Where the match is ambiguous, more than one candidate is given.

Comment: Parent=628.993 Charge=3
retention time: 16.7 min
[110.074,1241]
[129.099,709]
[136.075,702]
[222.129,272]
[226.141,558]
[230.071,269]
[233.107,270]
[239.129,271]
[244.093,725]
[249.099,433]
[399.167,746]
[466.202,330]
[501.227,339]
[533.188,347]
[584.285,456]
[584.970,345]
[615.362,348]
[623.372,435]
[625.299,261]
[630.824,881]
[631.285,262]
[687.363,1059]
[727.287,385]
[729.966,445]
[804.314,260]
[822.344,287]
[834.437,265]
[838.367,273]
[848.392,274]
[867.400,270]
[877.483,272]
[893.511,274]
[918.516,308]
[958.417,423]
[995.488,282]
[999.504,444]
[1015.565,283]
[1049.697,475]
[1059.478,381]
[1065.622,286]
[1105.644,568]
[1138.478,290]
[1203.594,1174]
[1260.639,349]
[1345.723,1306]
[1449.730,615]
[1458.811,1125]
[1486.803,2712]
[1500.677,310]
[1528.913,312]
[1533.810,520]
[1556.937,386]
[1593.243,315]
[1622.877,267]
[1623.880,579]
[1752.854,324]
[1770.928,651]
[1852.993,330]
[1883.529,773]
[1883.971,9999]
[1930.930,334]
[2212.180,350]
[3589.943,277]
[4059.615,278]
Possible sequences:
#1 ARALIRDYEDGILHEN: highly likely, 90%
Modified residues: none
Theoretical neutral mass: 1883.9490 Da
Matched intensity: 27%
Bonds covered: 5 of 15
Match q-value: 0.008
From protein: Protein mono-ADP-ribosyltransferase PARP4 (PARP4, Q9UKK3)
Position in protein: 1129-1144
Species: Homo sapiens
Neutral mass: 1883.957 Da
Order taken from the database: A1-D10, E15-N16
Explained peaks: y3 (399.167); b10 (1203.594); b11 (1260.639); b11++ (630.824); b12++ (687.363); b13 (1486.803); b14 (1623.880); y2-H2O (244.093); a13 (1458.811); immonium H (110.074); immonium Y (136.075)

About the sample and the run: The sample was obtained from Homo sapiens. Experimental condition: run type: fraction series; material: HLA-homozygous B lymphoblastoid cells; medium: RPMI with 15% fetal bovine serum and sodium pyruvate; extract: HLA-DQ-bound peptides (SPVL3 antibody affinity eluate); fraction: RP-HPLC fraction 21. There was no protease digestion in this experiment. The mass spectrometer used for acquisition was TripleTOF 5600.